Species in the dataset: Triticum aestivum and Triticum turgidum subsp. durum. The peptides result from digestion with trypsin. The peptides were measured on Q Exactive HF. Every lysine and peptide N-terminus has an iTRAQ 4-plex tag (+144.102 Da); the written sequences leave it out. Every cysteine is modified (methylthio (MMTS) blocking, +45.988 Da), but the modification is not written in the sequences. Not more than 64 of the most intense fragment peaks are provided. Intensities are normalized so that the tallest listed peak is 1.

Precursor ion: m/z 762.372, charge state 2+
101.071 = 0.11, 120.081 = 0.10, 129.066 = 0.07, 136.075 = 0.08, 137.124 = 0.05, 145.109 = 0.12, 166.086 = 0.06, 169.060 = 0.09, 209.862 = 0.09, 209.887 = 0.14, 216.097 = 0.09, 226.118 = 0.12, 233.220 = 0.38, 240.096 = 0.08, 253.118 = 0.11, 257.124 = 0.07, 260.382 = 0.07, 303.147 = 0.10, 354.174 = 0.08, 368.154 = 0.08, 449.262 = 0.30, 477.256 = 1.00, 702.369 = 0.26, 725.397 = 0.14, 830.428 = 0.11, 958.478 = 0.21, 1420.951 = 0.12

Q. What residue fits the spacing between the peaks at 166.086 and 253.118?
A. A gap of 87.032 fits serine (S), residue mass 87.032.

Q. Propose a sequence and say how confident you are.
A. FGQPQQQQGQSF (confident)

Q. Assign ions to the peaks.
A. imm. Q at 101.071, imm. F at 120.081, cleaved tag at 145.109, y1 at 166.086, int. QS at 216.097, int. QP at 226.118, y2 at 253.118, int. QQ at 257.124, int. QPQ at 354.174, a3 at 449.262, b3 at 477.256, b5 at 702.369, b6 at 830.428, b7 at 958.478

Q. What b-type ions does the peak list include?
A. b3, b5, b6 and b7.

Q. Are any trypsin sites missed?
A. None.

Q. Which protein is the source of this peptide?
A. Avenin-like a6 (P0CZ10, Triticum aestivum), residues 113 to 124; the same sequence is also encoded elsewhere (other genes: 8).